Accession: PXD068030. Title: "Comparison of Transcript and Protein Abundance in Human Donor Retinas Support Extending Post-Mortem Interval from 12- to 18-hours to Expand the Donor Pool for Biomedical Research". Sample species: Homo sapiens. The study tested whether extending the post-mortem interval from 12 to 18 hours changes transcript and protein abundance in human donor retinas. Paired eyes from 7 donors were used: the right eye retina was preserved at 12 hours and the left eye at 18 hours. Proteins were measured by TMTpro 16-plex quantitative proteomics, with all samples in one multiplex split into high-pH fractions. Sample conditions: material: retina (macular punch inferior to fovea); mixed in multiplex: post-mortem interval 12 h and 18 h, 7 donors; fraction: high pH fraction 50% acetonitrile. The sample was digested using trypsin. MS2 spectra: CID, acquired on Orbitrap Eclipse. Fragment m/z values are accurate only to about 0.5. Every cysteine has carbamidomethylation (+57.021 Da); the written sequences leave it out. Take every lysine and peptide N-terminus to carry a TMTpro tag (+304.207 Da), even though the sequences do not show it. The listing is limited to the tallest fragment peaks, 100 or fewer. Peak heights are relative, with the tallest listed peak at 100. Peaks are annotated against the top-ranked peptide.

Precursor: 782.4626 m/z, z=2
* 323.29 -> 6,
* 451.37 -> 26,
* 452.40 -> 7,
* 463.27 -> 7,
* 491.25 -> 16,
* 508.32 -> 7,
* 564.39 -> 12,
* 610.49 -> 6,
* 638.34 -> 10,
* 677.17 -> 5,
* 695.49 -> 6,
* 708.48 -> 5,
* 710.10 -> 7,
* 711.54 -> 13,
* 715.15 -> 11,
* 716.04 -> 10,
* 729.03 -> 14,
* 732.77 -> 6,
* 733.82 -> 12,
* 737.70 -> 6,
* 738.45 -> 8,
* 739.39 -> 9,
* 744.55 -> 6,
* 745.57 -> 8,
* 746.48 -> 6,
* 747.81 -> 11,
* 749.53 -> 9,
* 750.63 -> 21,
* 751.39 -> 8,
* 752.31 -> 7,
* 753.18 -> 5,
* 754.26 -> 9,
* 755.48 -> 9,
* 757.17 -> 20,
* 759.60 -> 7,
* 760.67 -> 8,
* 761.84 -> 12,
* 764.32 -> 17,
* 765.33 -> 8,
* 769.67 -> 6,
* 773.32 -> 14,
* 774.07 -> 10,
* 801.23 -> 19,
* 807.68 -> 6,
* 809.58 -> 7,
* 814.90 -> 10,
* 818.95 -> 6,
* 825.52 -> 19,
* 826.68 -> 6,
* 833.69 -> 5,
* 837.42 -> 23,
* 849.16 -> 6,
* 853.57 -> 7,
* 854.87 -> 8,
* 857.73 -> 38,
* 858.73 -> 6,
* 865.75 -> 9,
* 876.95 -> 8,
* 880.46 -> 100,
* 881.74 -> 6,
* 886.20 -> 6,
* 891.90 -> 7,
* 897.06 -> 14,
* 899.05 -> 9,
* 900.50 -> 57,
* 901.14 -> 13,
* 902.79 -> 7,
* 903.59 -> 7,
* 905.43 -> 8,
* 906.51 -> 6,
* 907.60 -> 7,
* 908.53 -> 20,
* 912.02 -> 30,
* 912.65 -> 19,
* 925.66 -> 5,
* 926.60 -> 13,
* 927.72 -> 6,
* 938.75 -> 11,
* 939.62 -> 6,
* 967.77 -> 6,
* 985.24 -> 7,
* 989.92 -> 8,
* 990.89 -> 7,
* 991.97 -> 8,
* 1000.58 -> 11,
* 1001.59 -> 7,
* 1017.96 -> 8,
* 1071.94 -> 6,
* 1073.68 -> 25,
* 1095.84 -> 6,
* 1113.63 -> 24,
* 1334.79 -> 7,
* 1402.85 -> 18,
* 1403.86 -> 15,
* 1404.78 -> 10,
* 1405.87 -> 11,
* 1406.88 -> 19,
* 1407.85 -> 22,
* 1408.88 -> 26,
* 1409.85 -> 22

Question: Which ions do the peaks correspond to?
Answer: 451.37 y_1, 1073.68 y_6, 1113.63 b_6, 908.53 y_5-H2O, 825.52 y_4, 491.25 b_1, 926.60 y_5, 711.54 y_3, 564.39 y_2, 1000.58 b_5, 638.34 b_2, 739.39 b_3, 452.40 y_1 isotope, 853.57 b_4, 463.27 a_1, 1001.59 b_5 isotope, 610.49 a_2, 826.68 y_4 isotope, 927.72 y_5 isotope

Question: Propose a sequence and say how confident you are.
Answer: WFTNFLK
Assignment confidence: confident, 98%

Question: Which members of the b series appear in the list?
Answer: b1, b2, b3, b4, b5 and b6.

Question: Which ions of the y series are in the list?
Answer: y1, y2, y3, y4, y5 and y6.

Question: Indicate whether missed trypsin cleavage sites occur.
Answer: No, none.

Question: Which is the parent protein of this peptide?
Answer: Mitochondrial amidoxime reducing component 2 (MTARC2, Q969Z3), residues 167 to 173.